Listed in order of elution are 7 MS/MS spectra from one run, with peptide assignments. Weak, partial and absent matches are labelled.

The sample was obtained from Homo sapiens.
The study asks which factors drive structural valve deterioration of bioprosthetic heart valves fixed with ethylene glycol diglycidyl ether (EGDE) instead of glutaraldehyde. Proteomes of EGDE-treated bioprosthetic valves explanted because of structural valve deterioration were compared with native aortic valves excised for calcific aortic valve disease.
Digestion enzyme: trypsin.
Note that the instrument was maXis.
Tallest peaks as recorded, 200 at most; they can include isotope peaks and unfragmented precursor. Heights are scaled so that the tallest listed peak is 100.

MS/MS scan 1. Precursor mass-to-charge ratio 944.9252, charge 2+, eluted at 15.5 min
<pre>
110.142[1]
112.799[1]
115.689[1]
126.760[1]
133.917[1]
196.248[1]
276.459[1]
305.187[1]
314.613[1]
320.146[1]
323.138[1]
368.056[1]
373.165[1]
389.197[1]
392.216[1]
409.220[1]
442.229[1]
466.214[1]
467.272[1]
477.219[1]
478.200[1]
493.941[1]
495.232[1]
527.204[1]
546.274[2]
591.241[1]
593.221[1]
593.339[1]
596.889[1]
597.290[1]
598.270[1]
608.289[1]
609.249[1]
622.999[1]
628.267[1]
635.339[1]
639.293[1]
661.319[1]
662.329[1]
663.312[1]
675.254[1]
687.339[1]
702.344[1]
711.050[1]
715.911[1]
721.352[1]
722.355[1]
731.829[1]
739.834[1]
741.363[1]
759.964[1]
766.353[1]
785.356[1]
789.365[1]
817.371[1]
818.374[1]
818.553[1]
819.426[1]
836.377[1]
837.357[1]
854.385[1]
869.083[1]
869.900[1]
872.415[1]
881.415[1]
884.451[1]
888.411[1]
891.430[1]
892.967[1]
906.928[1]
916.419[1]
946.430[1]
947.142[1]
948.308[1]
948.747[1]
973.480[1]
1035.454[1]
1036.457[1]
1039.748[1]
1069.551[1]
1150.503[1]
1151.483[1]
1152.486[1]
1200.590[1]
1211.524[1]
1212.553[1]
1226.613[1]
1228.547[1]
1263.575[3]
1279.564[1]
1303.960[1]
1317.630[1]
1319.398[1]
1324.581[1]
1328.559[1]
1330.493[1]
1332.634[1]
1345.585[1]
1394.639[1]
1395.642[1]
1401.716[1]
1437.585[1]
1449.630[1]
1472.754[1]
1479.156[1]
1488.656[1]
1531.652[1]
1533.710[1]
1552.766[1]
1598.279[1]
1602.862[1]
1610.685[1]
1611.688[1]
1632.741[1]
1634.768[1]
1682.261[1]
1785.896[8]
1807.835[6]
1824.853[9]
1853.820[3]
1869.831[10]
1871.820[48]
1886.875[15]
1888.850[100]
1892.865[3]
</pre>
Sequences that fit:
- QQTHMLDVM(ox)QDHFSR (good)
Peak assignments:
mz,ion
409.220,y3
477.219,b4-H2O
478.200,b4-NH3
495.232,b4
546.274,y4
609.249,b5-NH3
721.352,b6-H2O
766.353,y12++
789.365,y6
836.377,b7-H2O
837.357,b7-NH3
854.385,b7
1035.454,y8
1036.457,y8 M+1
1150.503,y9
1211.524,b10-NH3
1228.547,b10
1263.575,y10
1394.639,y11
1395.642,y11 M+1
1531.652,y12
1610.685,b13-NH3
1611.688,b13-NH3 M+1
1632.741,y13
1888.850,parent

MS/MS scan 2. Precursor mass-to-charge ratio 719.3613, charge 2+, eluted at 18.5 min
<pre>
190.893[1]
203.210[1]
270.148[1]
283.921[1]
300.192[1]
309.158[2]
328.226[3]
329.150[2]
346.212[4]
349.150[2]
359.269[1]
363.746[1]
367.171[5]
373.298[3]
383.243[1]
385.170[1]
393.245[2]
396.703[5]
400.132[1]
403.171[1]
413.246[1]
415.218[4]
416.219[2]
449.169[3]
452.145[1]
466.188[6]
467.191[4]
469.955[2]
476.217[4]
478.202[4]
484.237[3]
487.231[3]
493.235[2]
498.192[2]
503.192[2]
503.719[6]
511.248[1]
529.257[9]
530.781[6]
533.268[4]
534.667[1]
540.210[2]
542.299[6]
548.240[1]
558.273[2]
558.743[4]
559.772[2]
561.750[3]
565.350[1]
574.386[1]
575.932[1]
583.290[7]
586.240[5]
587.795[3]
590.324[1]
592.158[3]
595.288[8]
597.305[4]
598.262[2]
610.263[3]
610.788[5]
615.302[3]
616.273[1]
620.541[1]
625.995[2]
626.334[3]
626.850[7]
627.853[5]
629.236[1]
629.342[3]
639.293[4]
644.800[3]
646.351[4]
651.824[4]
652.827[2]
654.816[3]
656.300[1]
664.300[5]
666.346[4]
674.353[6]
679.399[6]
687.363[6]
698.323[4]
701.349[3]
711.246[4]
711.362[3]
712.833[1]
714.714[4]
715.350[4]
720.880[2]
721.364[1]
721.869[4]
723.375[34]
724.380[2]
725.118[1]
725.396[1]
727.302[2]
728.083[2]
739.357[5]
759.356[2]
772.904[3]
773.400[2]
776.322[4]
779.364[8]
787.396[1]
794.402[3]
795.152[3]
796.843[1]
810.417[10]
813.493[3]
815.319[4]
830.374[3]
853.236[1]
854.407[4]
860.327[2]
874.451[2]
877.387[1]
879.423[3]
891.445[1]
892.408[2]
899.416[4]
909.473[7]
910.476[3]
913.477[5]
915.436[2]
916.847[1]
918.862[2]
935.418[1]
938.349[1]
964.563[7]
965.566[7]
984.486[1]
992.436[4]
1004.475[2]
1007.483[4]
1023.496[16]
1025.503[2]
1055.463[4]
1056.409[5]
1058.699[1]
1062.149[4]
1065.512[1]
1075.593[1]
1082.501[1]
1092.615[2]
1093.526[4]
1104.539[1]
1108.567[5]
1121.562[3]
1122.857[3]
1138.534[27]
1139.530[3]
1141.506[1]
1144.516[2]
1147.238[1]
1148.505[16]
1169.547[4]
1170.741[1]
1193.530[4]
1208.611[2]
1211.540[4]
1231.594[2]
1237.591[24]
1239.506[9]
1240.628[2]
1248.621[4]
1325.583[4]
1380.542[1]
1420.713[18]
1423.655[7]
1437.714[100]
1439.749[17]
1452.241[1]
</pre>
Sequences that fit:
- SIVDNWPENHVK (firm)
Peak assignments:
mz,ion
300.192,b3
383.243,y3
415.218,b4
416.219,b4 M+1
478.202,int(PENH)
511.248,b5-H2O
529.257,b5
610.788,y10-NH3++
626.334,y5
698.323,b6-NH3
715.350,b6
723.375,y6
724.380,y6 M+1
891.445,y7-H2O
909.473,y7
910.476,y7 M+1
1023.496,y8
1055.463,b9
1138.534,y9
1139.530,y9 M+1
1237.591,y10
1437.714,parent

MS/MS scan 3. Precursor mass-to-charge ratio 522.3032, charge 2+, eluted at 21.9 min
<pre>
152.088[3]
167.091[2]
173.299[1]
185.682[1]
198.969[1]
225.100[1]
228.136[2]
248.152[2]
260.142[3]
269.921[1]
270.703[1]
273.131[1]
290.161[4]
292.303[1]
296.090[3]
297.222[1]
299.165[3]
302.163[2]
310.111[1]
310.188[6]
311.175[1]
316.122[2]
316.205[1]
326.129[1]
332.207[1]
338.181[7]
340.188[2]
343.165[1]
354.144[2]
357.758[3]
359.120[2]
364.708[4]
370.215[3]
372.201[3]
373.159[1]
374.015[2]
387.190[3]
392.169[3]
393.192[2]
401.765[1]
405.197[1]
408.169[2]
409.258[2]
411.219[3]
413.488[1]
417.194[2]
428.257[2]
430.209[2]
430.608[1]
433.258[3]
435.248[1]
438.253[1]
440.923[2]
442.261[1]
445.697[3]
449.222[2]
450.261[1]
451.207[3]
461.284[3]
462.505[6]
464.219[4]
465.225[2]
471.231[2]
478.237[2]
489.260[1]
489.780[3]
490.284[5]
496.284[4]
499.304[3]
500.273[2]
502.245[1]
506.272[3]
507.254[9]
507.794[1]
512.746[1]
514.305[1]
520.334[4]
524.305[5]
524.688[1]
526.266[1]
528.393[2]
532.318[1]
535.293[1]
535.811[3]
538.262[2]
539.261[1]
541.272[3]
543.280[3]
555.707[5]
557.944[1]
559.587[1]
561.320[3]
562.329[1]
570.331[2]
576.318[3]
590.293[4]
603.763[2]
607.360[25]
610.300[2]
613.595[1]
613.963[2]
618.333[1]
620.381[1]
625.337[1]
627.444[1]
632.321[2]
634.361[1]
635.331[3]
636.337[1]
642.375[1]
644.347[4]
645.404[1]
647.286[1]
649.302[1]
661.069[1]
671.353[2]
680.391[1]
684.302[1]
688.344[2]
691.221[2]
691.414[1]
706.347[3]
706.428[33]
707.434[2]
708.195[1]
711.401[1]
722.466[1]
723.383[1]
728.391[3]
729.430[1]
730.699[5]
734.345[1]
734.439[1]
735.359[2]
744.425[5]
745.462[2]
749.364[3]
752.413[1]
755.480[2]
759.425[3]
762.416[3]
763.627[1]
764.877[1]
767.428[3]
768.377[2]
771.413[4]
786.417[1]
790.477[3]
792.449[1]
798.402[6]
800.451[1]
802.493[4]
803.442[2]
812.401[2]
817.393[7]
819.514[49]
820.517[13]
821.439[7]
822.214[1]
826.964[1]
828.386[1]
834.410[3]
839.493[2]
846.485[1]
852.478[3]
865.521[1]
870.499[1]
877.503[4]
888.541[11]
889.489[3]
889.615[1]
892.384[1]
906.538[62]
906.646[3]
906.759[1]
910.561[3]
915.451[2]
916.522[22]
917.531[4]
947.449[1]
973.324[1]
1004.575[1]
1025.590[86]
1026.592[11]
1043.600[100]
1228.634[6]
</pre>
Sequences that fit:
- HSLVSFVVR (firm)
Peak assignments:
mz,ion
225.100,b2
310.188,a3
338.181,b3
435.248,b8++
506.272,b5-H2O
520.334,y4
607.360,y5
671.353,b6
706.428,y6
707.434,y6 M+1
752.413,b7-H2O
802.493,y7-NH3
819.514,y7
820.517,y7 M+1
888.541,y8-H2O
906.538,y8
1043.600,parent

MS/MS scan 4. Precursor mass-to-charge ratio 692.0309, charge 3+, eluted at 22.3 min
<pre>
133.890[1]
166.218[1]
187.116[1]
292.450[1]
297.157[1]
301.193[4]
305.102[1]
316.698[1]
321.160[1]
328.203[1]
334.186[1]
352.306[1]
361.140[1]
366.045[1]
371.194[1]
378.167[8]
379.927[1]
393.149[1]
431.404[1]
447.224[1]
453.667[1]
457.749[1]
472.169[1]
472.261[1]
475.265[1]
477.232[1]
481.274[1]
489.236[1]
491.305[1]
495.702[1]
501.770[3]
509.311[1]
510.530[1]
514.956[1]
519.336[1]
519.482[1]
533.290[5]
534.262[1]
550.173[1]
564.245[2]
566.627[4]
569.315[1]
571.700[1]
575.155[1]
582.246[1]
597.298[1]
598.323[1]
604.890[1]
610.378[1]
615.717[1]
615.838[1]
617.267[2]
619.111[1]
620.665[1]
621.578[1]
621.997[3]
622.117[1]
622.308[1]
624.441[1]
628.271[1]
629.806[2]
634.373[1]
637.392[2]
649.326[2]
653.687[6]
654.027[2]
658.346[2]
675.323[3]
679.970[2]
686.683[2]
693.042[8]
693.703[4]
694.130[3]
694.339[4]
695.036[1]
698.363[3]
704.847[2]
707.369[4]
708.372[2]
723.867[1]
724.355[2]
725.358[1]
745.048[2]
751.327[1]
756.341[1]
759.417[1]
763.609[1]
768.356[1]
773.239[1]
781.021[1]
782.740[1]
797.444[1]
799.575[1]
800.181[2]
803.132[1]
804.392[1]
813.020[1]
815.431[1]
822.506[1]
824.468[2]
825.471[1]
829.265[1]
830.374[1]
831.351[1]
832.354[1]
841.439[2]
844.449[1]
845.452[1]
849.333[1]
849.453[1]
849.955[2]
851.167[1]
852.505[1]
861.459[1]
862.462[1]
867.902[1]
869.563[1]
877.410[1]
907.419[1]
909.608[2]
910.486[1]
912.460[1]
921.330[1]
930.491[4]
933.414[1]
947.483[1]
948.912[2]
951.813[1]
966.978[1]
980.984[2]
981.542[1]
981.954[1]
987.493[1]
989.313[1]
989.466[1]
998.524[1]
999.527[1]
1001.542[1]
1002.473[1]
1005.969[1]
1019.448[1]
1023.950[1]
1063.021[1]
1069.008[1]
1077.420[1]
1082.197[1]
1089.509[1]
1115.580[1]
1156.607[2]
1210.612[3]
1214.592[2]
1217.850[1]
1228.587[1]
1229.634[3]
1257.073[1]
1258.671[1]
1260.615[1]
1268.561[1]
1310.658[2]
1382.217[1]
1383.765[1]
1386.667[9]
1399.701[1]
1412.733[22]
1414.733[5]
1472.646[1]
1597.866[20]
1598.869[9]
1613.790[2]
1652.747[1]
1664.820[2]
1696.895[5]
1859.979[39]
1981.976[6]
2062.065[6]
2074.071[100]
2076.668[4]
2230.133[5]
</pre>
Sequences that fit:
- DVYVGKPSLDRPIQAMER (good)
Peak assignments:
mz,ion
371.194,b7-H2O++
378.167,b3
477.232,b4
534.262,b5
615.838,b11++
617.267,y5-NH3
620.665,y16+++
649.326,y11-H2O++
653.687,y17+++
654.027,y17+++ M+1
658.346,y11++
698.363,y12-NH3++
759.417,b7
844.449,y7
845.452,y7 M+1
930.491,y16++
1115.580,y9
1210.612,y10-H2O
1310.658,b12-NH3
1412.733,y12
1597.866,y14
1598.869,y14 M+1
1696.895,y15
1859.979,y16
2074.071,parent

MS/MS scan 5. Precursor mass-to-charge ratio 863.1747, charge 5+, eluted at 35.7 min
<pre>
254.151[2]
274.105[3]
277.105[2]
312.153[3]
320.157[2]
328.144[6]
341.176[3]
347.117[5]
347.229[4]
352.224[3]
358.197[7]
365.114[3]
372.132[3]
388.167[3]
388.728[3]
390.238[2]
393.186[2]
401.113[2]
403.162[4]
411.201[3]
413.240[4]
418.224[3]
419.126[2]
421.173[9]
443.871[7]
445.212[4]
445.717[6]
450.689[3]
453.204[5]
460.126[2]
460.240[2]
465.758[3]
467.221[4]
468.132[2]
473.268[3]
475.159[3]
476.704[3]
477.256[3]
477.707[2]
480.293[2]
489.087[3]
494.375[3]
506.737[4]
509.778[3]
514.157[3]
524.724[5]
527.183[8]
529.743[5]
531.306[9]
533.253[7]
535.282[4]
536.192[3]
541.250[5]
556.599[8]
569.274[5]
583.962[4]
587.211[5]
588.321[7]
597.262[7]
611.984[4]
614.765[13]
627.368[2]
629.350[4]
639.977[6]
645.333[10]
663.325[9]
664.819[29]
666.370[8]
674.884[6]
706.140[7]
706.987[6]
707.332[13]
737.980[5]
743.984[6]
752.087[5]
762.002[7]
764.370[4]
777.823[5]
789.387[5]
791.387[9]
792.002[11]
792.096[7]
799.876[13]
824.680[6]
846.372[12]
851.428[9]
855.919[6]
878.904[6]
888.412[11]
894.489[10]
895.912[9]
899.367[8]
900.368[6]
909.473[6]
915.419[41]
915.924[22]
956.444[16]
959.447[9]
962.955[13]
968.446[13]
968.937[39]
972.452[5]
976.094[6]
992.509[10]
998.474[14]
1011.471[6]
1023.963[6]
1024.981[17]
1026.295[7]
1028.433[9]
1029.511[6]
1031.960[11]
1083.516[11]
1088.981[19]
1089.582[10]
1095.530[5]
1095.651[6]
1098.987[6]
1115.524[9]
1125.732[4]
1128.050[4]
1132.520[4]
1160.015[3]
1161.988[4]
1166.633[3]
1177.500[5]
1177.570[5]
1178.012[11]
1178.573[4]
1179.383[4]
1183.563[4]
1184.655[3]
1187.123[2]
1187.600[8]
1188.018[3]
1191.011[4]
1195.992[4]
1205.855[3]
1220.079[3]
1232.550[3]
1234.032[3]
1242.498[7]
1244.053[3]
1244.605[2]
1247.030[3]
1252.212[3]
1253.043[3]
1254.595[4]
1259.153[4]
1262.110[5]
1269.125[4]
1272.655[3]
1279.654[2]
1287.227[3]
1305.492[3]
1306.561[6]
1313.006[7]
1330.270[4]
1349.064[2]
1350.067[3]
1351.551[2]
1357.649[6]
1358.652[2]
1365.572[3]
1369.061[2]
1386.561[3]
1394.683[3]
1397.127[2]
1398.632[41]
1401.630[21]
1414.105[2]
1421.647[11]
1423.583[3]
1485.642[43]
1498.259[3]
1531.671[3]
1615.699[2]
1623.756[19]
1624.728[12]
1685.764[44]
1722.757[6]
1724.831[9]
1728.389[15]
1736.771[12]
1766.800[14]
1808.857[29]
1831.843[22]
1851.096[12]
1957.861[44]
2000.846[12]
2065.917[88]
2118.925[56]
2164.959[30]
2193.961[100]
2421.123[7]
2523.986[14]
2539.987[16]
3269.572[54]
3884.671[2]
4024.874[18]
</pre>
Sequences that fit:
- GKQYWEYQFQHQPSQEEC(cam)EGSSLSAVFEHFAM(ox)M(ox)QR (good)
Peak assignments:
mz,ion
274.105,int(EGS)
388.167,b6-NH3++
401.113,int(EEC(cam)-H2O)
403.162,int(EYQ-H2O)
419.126,int(EEC(cam))
421.173,int(EYQ)
476.704,y7++
533.253,b8-H2O++
541.250,int(QFQH)
614.765,y9++
663.325,b5
799.876,y13++
888.412,y7-CH4SO
895.912,b14-NH3++
915.419,y16++
915.924,y16++ M+1
959.447,b15-H2O++
968.446,b15++
1023.963,b16-H2O++
1088.981,b17-NH3++
1177.500,b18++
1178.012,b18++ M+1
1253.043,y21++
1349.064,b22-NH3++
1398.632,y11
1414.105,b23++
1485.642,y12
1623.756,b12
1685.764,y14
2118.925,y18
2193.961,b17

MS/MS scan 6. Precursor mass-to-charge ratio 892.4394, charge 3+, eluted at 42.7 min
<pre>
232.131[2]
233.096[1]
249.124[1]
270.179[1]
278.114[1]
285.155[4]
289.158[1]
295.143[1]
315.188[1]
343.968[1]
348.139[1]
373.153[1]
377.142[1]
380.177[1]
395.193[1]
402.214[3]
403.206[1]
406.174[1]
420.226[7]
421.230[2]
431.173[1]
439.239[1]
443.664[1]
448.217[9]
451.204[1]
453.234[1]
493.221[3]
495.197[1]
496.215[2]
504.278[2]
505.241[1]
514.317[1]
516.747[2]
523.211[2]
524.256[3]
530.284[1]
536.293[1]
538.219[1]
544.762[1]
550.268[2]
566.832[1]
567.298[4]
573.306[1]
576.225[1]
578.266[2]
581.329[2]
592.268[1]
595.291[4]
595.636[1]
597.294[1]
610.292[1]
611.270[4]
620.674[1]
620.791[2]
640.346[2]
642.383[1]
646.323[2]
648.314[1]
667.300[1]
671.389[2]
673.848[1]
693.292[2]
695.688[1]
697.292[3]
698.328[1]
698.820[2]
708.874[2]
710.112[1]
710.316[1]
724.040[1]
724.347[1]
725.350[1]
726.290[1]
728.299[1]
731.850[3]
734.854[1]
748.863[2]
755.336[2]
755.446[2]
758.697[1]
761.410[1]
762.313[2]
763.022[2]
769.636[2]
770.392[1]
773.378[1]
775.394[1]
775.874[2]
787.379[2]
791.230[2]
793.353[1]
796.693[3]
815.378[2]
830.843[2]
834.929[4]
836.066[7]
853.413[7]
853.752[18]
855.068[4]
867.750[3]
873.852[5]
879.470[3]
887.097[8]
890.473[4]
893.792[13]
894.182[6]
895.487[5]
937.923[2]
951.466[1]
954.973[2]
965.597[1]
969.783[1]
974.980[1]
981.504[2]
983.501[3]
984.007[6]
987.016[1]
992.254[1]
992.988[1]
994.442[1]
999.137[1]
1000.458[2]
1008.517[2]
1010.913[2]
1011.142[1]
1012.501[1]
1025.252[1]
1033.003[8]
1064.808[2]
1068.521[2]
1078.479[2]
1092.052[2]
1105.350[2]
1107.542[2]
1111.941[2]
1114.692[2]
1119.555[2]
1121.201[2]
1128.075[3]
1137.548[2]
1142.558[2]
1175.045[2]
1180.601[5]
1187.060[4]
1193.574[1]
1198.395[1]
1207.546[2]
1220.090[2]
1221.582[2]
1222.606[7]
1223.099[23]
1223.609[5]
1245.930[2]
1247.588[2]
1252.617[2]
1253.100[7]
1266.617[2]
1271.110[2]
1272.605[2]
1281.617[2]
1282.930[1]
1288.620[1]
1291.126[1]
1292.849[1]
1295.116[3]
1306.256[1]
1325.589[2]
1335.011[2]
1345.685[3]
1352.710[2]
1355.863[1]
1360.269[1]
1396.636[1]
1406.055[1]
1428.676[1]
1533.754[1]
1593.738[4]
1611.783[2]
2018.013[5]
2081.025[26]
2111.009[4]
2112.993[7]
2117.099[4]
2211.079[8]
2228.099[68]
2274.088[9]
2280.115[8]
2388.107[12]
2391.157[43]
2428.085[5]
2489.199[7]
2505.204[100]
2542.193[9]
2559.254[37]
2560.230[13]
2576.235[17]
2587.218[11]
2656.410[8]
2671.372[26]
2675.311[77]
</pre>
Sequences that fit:
- VANYFDWISYHVGRPFISQYNV (firm)
Peak assignments:
mz,ion
232.131,y2
278.114,int(NY)
285.155,b3
395.193,y3
406.174,int(QYN)
420.226,a4
421.230,a4 M+1
448.217,b4
505.241,y4-H2O
514.317,int(RPFI)
550.268,int(WISY)
573.306,int(PFISQ)
578.266,b5-NH3
592.268,y5-H2O
595.291,b5
610.292,y5
640.346,y11++
693.292,b6-NH3
698.820,b11++
708.874,y12++
710.316,b6
853.413,y7-NH3
890.473,y15++
974.980,y16-NH3++
983.501,y16++
984.007,y16++ M+1
1068.521,b18-NH3++
1180.601,y10
1187.060,y19-H2O++
1222.606,b20++
1253.100,y20++
1271.110,b21-NH3++
1288.620,y21++
1396.636,b11
2081.025,y17
2211.079,y18-NH3
2228.099,y18
2391.157,y19
2505.204,y20
2576.235,y21
2675.311,parent

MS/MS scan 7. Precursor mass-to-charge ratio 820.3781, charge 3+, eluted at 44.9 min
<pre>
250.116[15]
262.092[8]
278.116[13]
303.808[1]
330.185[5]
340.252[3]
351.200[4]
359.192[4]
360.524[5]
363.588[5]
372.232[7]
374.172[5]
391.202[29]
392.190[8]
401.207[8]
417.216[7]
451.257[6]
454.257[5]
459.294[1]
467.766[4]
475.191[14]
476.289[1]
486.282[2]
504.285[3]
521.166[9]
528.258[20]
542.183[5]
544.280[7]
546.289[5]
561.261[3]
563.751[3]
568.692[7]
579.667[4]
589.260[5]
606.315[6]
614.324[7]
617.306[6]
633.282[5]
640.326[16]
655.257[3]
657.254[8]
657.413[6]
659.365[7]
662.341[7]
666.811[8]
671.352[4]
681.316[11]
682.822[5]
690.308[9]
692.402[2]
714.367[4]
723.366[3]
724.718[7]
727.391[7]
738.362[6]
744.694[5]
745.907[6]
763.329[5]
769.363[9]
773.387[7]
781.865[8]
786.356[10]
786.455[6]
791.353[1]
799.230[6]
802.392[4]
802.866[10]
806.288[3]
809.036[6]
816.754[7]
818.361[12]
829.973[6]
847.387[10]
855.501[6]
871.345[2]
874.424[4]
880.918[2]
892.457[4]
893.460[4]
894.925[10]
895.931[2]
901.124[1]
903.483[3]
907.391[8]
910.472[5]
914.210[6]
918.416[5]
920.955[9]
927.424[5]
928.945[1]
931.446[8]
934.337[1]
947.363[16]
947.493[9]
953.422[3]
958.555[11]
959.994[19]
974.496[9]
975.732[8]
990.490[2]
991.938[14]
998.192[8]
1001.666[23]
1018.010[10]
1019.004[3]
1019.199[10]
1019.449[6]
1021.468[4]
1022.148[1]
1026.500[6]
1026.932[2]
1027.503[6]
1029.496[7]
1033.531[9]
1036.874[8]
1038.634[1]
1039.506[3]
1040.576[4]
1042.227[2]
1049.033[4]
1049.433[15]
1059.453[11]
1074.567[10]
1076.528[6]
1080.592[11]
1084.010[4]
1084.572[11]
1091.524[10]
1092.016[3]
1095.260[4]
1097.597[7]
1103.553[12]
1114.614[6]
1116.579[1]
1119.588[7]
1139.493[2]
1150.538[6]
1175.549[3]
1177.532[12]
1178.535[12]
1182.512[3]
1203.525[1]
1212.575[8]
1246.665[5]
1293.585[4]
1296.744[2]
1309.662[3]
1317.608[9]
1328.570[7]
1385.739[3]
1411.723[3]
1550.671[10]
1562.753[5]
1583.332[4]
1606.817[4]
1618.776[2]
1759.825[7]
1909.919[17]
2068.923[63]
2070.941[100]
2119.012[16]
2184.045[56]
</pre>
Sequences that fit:
- NYISQYSEIAIQMMM(ox)HMQPK (tentative)
- NYISQYSEIAIQMM(ox)MHMQPK (speculative)
- NYISQYSEIAIQM(ox)MMHMQPK (speculative)
The doubt is over which residue is modified.
Peak assignments (first sequence):
mz,ion
250.116,a2
278.116,b2
372.232,y3
374.172,b3-NH3
391.202,b3
589.260,y9++
640.326,y5
681.316,y11++
723.366,y6-CH4SO
769.363,b6
802.392,y13++
918.416,y7
927.424,y15++
1049.433,y8
1091.524,y18++
1092.016,y18++ M+1
1177.532,y9
1178.535,y9 M+1
2068.923,y17